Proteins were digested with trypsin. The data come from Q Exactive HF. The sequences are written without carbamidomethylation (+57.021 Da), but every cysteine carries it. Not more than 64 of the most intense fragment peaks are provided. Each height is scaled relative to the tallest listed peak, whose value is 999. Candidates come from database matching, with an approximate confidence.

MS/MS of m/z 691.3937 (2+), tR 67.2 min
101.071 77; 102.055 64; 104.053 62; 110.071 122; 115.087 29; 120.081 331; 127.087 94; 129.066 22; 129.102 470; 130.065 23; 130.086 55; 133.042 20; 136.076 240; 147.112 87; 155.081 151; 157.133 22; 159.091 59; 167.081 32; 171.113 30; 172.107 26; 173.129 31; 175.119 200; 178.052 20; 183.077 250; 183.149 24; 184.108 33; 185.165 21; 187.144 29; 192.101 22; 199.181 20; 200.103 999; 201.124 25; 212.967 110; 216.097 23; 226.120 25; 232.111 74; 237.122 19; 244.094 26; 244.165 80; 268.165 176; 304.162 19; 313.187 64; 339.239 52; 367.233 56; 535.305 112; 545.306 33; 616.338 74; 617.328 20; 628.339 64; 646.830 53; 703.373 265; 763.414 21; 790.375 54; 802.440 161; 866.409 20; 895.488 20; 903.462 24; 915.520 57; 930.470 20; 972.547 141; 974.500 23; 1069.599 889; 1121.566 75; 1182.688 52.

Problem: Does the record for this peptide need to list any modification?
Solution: No, there is none to report.

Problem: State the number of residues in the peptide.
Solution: 13 residues long.

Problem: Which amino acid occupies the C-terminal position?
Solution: Arginine (R)

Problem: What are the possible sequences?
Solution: AQIPGLVSALQER
ID confidence: 99%
Close rivals: none

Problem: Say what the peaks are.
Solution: 200.103 (b2), 1069.599 (y10), 703.373 (y6), 183.077 (b2-NH3), 175.119 (y1), 268.165 (int IPG), 802.440 (y7), 155.081 (int PG), 972.547 (y9), 535.305 (y10++), 127.087 (int PG-CO), 101.071 (Q immonium), 616.338 (y5), 313.187 (b3), 102.055 (E immonium), 915.520 (y8), 367.233 (int PGLV), 1182.688 (y11), 545.306 (y4), 171.113 (int GL), 172.107 (a2), 304.162 (y2)

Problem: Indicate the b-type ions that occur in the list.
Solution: b2 and b3.